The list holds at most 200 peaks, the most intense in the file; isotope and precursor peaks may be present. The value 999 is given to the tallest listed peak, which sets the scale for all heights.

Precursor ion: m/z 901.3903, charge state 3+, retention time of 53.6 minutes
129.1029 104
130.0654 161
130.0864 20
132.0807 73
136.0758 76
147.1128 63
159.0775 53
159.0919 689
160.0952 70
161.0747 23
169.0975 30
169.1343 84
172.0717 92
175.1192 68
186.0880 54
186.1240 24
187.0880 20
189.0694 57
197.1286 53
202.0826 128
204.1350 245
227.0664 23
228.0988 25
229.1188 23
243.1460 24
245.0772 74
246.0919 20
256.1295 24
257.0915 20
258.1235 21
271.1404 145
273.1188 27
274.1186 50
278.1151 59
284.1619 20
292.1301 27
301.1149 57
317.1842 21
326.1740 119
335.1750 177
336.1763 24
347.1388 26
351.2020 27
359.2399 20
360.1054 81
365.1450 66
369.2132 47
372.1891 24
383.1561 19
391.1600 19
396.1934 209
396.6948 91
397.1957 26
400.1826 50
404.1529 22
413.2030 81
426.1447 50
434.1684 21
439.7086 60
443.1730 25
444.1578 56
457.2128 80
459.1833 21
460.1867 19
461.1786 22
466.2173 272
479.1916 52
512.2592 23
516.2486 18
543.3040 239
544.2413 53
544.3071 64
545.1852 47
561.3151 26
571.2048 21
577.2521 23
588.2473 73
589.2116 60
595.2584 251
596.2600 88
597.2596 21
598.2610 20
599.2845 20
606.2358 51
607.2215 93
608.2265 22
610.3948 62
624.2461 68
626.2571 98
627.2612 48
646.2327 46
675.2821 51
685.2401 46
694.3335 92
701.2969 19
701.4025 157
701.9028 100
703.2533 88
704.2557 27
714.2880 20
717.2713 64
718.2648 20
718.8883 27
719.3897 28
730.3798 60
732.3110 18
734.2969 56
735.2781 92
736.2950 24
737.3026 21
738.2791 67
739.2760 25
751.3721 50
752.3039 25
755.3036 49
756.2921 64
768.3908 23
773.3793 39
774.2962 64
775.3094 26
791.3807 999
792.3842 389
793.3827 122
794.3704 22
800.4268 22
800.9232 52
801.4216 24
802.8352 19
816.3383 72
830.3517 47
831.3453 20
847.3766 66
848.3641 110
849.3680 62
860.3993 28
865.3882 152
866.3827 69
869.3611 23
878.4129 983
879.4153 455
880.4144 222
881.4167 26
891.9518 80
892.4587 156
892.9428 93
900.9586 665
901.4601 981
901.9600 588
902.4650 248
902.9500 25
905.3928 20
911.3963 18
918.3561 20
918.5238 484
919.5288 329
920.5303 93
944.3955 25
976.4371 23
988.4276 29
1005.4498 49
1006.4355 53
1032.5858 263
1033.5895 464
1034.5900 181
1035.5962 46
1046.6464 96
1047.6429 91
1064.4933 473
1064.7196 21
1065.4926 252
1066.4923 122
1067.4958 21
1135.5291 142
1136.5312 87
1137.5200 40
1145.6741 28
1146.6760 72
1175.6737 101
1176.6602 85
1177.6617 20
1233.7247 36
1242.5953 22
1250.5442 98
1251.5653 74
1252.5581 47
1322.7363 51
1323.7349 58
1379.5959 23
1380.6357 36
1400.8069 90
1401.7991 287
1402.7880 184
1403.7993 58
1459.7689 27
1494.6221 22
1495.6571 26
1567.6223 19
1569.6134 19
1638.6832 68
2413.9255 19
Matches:
* GMGTNYQLGTGQDEDAWSPVEMMGK (very strong)
Modifications: none; Chemical formula: C113H172N30O41S3; Matched intensity: 47%; Bond coverage: 19 of 24; From protein: Regulator of chromosome condensation (RCC1, P18754); Location: 370-394
Assigned peaks: 129.1029 y1-H2O, 130.0864 y1-NH3, 136.0758 imm Y, 147.1128 y1, 159.0775 int GT, 159.0919 imm W, 160.0952 imm W+i, 161.0747 a2, 169.1343 int PV-CO, 186.0880 int GQ, 186.1240 y2-H2O, 189.0694 b2, 197.1286 int PV, 204.1350 y2, 227.0664 int DE-H2O, 229.1188 int VE, 245.0772 int DE, 246.0919 b3, 258.1235 int AW, 273.1188 int GTN, 274.1186 int WS, 278.1151 int NY, 284.1619 int SPV, 292.1301 int YQ, 301.1149 int GQD, 326.1740 int PVE, 335.1750 y3, 336.1763 y3+i, 347.1388 b4, 360.1054 int DED, 396.1934 y7²⁺, 396.6948 y7²⁺+i, 397.1957 y7²⁺+2i, 413.2030 int SPVE, 439.7086 y8²⁺, 443.1730 b5-H2O, 444.1578 b5-NH3, 457.2128 int PVEM, 460.1867 int DAWS, 461.1786 b5, 466.2173 y4, 577.2521 y5-H2O, 595.2584 y5, 596.2600 y5+i, 597.2596 y5+2i, 606.2358 b6-H2O, 607.2215 b6-NH3, 608.2265 b6-NH3+i, 624.2461 b6, 694.3335 y6, 734.2969 b7-H2O, 735.2781 b7-NH3, 752.3039 b7, 791.3807 y7, 792.3842 y7+i, 793.3827 y7+2i, 802.8352 y14-H2O²⁺, 847.3766 b8-H2O, 848.3641 b8-NH3, 849.3680 b8-NH3+i, 860.3993 y8-H2O, 865.3882 b8, 878.4129 y8, 879.4153 y8+i, 880.4144 y8+2i, 881.4167 y8+3i, 1005.4498 b10-H2O, 1006.4355 b10-NH3, 1064.4933 y9, 1065.4926 y9+i, 1066.4923 y9+2i, 1067.4958 y9+3i, 1135.5291 y10, 1136.5312 y10+i, 1379.5959 y12, 1494.6221 y13, 1567.6223 b15, 1638.6832 b16

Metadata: Origin (species): Homo sapiens. Fragmentation technique: HCD.